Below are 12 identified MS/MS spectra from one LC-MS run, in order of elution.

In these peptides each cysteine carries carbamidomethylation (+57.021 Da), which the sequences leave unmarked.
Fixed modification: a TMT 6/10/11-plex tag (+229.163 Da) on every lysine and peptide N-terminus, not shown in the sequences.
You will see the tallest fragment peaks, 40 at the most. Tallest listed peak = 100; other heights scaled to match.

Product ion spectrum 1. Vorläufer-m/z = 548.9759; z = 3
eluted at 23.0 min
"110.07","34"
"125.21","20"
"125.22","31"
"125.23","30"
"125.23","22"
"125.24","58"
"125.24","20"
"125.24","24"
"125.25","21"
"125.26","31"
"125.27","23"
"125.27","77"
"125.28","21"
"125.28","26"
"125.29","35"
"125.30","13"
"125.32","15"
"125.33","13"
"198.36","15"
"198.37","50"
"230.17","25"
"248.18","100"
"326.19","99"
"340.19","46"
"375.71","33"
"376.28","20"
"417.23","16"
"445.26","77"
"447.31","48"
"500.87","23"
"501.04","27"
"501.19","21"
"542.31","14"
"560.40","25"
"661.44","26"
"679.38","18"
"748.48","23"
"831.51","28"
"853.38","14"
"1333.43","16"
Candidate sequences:
#1 TNPHAM[+15.9949]STIAK | almost certain
Annotated peaks: 445.26 -> b(2); 447.31 -> y(2); 340.19 -> b(4)++; 110.07 -> immonium H; 375.71 -> b(5)++; 831.51 -> y(6)-CH4SO; 661.44 -> y(4); 560.40 -> y(3); 230.17 -> tag ion; 748.48 -> y(5); 376.28 -> y(1); 679.38 -> b(4); 542.31 -> b(3)

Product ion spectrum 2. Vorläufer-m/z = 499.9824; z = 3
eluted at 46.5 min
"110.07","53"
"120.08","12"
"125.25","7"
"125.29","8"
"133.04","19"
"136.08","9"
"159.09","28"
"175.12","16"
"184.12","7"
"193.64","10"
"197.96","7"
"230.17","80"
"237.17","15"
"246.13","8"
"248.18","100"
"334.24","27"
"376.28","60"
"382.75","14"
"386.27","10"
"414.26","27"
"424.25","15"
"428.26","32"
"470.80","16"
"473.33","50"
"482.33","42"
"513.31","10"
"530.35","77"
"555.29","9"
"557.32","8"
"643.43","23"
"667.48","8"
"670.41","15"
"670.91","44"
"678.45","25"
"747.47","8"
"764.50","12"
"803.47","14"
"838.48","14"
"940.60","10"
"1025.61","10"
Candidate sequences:
#1 RLPVCLGPK | almost certain
Annotated peaks: 230.17 -> tag ion; 530.35 -> y(3); 376.28 -> y(1); 473.33 -> y(2); 482.33 -> b(2)-NH3; 428.26 -> b(5)++; 678.45 -> b(4)-NH3; 643.43 -> y(4); 133.04 -> immonium C(cam); 237.17 -> y(2)++; 803.47 -> y(5); 838.48 -> b(5)-NH3; 513.31 -> b(7)++; 386.27 -> b(1); 193.64 -> b(1)++; 1025.61 -> b(7)

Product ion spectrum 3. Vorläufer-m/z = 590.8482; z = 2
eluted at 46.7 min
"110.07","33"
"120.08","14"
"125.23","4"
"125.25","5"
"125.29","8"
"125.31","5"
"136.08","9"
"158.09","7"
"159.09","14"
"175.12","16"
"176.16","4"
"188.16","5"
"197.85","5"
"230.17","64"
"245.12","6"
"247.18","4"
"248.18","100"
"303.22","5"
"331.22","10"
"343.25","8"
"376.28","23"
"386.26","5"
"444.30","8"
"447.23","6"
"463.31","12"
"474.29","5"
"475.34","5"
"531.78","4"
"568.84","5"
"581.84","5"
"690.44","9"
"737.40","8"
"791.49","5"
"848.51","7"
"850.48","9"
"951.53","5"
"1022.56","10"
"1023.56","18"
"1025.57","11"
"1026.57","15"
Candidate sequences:
#1 TLFVTGASR | almost certain
Annotated peaks: 230.17 -> tag ion; 175.12 -> y(1); 120.08 -> immonium F; 331.22 -> b(1); 850.48 -> y(8); 690.44 -> b(4); 444.30 -> b(2); 737.40 -> y(7); 848.51 -> b(6); 158.09 -> y(1)-NH3; 245.12 -> y(2)-NH3; 303.22 -> a(1); 581.84 -> p-H2O++; 791.49 -> b(5)

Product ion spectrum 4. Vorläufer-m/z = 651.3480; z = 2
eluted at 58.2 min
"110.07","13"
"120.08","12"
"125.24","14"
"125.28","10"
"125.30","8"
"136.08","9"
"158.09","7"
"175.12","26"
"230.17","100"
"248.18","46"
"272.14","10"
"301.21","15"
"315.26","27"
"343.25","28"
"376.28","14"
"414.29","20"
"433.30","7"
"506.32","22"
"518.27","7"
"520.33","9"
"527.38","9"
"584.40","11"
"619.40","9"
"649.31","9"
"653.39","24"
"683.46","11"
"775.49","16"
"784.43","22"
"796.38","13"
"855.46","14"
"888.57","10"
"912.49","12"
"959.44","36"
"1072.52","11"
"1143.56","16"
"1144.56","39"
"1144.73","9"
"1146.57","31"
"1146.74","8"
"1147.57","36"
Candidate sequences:
#1 IYFMAGTNR | almost certain
Annotated peaks: 230.17 -> tag ion; 959.44 -> y(8); 343.25 -> b(1); 315.26 -> a(1); 175.12 -> y(1); 653.39 -> b(3); 506.32 -> b(2); 784.43 -> b(4); 855.46 -> b(5); 796.38 -> y(7); 120.08 -> immonium F; 912.49 -> b(6); 272.14 -> y(2)-NH3; 136.08 -> immonium Y; 649.31 -> y(6); 518.27 -> y(5); 158.09 -> y(1)-NH3

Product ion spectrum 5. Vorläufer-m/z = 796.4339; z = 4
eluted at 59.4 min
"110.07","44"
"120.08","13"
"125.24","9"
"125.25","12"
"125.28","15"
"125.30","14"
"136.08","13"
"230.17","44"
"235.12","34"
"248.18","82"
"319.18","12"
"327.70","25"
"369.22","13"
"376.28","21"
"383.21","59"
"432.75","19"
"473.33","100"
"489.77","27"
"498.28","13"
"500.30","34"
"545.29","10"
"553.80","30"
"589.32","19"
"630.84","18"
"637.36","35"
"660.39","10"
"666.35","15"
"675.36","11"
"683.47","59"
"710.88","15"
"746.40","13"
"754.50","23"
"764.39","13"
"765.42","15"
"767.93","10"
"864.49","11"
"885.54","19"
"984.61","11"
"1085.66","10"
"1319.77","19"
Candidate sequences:
#1 AAQHQVNQATAAAAMGIPHTVMAPLPK | highly likely
Annotated peaks: 473.33 -> y(2); 383.21 -> b(5)++; 683.47 -> y(4); 110.07 -> immonium H; 230.17 -> tag ion; 637.36 -> b(4); 500.30 -> b(3); 235.12 -> internal PH; 553.80 -> b(8)++; 489.77 -> b(7)++; 754.50 -> y(5); 376.28 -> y(1); 589.32 -> b(9)++; 432.75 -> b(6)++; 1319.77 -> y(10); 885.54 -> y(6); 630.84 -> b(10)-H2O++; 710.88 -> b(12)++; 765.42 -> b(5); 666.35 -> b(11)-H2O++; 746.40 -> b(13)++; 319.18 -> b(4)++; 984.61 -> y(7); 675.36 -> b(11)++; 864.49 -> b(6); 1085.66 -> y(8); 660.39 -> y(10)++; 545.29 -> b(8)-NH3++

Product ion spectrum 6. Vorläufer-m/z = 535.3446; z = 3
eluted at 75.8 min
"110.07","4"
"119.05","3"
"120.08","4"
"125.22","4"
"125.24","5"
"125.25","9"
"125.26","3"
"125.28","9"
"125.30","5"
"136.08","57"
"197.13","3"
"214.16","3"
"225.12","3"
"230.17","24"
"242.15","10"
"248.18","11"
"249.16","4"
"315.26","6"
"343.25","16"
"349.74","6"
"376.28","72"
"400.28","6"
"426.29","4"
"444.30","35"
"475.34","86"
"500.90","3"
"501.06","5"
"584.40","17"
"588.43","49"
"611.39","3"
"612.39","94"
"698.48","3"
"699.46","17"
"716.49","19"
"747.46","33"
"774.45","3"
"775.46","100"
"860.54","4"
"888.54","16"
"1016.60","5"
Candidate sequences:
#1 LTPAYLQLVK | almost certain
Annotated peaks: 775.46 -> b(5); 612.39 -> b(4); 475.34 -> y(2); 376.28 -> y(1); 136.08 -> immonium Y; 588.43 -> y(3); 444.30 -> b(2); 747.46 -> a(5); 230.17 -> tag ion; 716.49 -> y(4); 699.46 -> y(4)-NH3; 584.40 -> a(4); 888.54 -> b(6); 343.25 -> b(1); 242.15 -> internal LQ; 315.26 -> a(1); 1016.60 -> b(7); 860.54 -> a(6); 426.29 -> b(2)-H2O; 214.16 -> internal LQ-CO; 698.48 -> y(4)-H2O

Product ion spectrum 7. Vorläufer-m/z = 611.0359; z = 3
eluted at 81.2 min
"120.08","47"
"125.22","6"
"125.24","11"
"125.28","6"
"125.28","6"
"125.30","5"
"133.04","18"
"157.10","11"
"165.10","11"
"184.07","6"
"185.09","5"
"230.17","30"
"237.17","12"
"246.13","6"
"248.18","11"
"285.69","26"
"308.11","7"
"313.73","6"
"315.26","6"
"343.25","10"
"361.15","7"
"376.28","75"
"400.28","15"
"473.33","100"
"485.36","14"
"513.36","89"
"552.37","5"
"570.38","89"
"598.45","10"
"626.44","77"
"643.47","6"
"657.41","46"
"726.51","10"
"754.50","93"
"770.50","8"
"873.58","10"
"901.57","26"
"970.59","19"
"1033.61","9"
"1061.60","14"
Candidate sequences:
#1 IGLIQFCLSPPK | almost certain
Annotated peaks: 473.33 -> y(2); 754.50 -> b(5); 570.38 -> y(3); 513.36 -> b(3); 626.44 -> b(4); 376.28 -> y(1); 120.08 -> immonium F; 657.41 -> y(4); 230.17 -> tag ion; 285.69 -> y(3)++; 901.57 -> b(6); 133.04 -> immonium C(cam); 400.28 -> b(2); 485.36 -> a(3); 1061.60 -> b(7); 237.17 -> y(2)++; 157.10 -> internal SP-CO; 343.25 -> b(1); 726.51 -> a(5); 873.58 -> a(6); 598.45 -> a(4); 1033.61 -> a(7); 770.50 -> y(5); 308.11 -> internal FC; 361.15 -> internal CLS; 315.26 -> a(1); 185.09 -> internal SP; 552.37 -> y(3)-H2O

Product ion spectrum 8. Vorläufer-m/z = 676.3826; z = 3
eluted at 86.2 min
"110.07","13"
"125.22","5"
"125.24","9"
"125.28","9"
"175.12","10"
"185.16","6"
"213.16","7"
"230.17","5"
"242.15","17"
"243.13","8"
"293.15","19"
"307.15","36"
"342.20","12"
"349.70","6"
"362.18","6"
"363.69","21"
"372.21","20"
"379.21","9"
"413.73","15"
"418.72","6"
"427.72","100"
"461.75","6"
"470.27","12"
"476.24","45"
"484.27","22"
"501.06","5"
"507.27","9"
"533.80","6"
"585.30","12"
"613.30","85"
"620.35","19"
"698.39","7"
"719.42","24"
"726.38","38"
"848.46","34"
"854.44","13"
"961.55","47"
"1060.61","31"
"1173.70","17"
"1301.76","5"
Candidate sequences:
#1 MDHLQIVLEVLQFGR | almost certain
Annotated peaks: 427.72 -> b(5)++; 613.30 -> b(3); 961.55 -> y(8); 476.24 -> b(2); 726.38 -> b(4); 307.15 -> b(3)++; 848.46 -> y(7); 1060.61 -> y(9); 719.42 -> y(6); 484.27 -> b(6)++; 363.69 -> b(4)++; 620.35 -> y(5); 1173.70 -> y(10); 242.15 -> internal LQ; 110.07 -> immonium H; 854.44 -> b(5); 585.30 -> a(3); 342.20 -> internal VLE; 175.12 -> y(1); 507.27 -> y(4); 379.21 -> y(3); 243.13 -> internal LE; 698.39 -> a(4); 213.16 -> internal IV; 533.80 -> b(7)++; 418.72 -> b(5)-H2O++; 362.18 -> y(3)-NH3; 185.16 -> internal IV-CO; 1301.76 -> y(11); 230.17 -> tag ion

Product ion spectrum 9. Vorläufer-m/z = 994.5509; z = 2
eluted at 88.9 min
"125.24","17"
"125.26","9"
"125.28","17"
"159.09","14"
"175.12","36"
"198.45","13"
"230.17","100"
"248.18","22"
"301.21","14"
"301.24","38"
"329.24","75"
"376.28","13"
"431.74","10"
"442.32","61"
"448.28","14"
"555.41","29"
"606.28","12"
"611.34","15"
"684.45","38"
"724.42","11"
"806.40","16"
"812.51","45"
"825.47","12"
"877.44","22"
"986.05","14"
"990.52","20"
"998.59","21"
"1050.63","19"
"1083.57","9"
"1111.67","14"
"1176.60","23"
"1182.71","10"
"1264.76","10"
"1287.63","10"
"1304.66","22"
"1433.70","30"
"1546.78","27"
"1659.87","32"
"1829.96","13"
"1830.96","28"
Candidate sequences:
#1 VLLEQWLASISSQER | almost certain
Annotated peaks: 230.17 -> tag ion; 329.24 -> b(1); 442.32 -> b(2); 812.51 -> b(5); 301.24 -> a(1); 684.45 -> b(4); 175.12 -> y(1); 1659.87 -> y(14); 1433.70 -> y(12); 555.41 -> b(3); 1546.78 -> y(13); 1176.60 -> y(10); 1304.66 -> y(11); 877.44 -> y(8); 998.59 -> b(6); 990.52 -> y(9); 806.40 -> y(7); 986.05 -> p-NH3++; 1111.67 -> b(7); 159.09 -> immonium W; 606.28 -> y(5); 1182.71 -> b(8); 1287.63 -> y(11)-NH3

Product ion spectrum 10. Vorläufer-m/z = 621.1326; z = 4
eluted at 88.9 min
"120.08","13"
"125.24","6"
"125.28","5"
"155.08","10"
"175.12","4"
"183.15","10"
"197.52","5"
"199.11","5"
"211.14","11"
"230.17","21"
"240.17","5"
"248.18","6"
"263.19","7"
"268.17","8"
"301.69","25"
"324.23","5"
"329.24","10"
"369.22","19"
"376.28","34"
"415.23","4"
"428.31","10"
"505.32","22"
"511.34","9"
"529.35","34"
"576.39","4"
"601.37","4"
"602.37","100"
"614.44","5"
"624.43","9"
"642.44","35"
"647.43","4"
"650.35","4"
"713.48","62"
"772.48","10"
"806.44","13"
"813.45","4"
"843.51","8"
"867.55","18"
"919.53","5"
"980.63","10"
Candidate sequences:
#1 VVTIAPGLFSTPLLAGLPEK | almost certain
Annotated peaks: 602.37 -> y(3); 713.48 -> b(5); 642.44 -> b(4); 376.28 -> y(1); 529.35 -> b(3); 301.69 -> y(3)++; 505.32 -> y(2); 230.17 -> tag ion; 867.55 -> b(7); 120.08 -> immonium F; 211.14 -> internal PL; 980.63 -> b(8); 183.15 -> internal PL-CO; 329.24 -> b(1); 428.31 -> b(2); 772.48 -> y(5); 155.08 -> internal PG; 511.34 -> b(3)-H2O; 624.43 -> b(4)-H2O; 268.17 -> internal PGL; 843.51 -> y(6); 614.44 -> a(4); 324.23 -> internal PLL; 199.11 -> internal TP; 415.23 -> internal PGLF

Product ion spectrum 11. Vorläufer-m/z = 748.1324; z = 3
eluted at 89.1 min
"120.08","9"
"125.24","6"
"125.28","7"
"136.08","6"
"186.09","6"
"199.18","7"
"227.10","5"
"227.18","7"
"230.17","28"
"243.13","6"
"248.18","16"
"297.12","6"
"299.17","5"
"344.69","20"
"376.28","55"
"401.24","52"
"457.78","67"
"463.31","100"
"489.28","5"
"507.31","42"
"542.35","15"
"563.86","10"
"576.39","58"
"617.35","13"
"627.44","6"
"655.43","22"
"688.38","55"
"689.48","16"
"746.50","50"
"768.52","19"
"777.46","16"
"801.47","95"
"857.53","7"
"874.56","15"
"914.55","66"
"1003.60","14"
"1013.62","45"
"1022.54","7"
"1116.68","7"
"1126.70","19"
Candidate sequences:
#1 TSQAALLVLLEQGLISK | almost certain
Annotated peaks: 463.31 -> y(2); 801.47 -> b(6); 914.55 -> b(7); 576.39 -> y(3); 688.38 -> b(5); 376.28 -> y(1); 746.50 -> y(5); 1013.62 -> b(8); 230.17 -> tag ion; 1126.70 -> b(9); 689.48 -> y(4); 874.56 -> y(6); 1003.60 -> y(7); 617.35 -> b(4); 227.18 -> internal LL; 857.53 -> y(6)-NH3; 1116.68 -> y(8); 199.18 -> internal LL-CO; 243.13 -> internal LE; 186.09 -> internal QG; 299.17 -> internal QGL

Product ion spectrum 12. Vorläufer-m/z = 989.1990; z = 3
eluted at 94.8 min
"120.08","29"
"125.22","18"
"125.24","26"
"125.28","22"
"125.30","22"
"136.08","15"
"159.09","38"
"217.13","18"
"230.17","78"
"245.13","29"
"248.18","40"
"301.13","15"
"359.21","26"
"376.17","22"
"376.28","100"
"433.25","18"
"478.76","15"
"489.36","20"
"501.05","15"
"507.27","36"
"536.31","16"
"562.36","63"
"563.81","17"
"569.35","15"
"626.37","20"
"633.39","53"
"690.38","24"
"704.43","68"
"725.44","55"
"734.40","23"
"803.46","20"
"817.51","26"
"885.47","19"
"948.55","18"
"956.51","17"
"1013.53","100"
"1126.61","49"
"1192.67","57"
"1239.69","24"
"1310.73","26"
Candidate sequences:
#1 EPLGVCAGILAWNYPFMIAAWK | almost certain
Annotated peaks: 1013.53 -> b(8); 376.28 -> y(1); 230.17 -> tag ion; 704.43 -> y(4); 562.36 -> y(2); 1192.67 -> y(8); 725.44 -> b(5); 633.39 -> y(3); 1126.61 -> b(9); 159.09 -> immonium W; 245.13 -> internal PF; 120.08 -> immonium F; 359.21 -> b(1); 1310.73 -> b(11); 817.51 -> y(5); 1239.69 -> b(10); 376.17 -> internal PFM; 626.37 -> b(4); 885.47 -> b(6); 217.13 -> internal PF-CO; 948.55 -> y(6); 956.51 -> b(7); 301.13 -> internal WN; 569.35 -> b(3); 136.08 -> immonium Y

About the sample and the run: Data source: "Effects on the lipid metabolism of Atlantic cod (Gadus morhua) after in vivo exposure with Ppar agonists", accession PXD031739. Sample source (organism): Gadus morhua. Proteins were digested with trypsin. Recorded with HCD fragmentation (instrument: Q Exactive).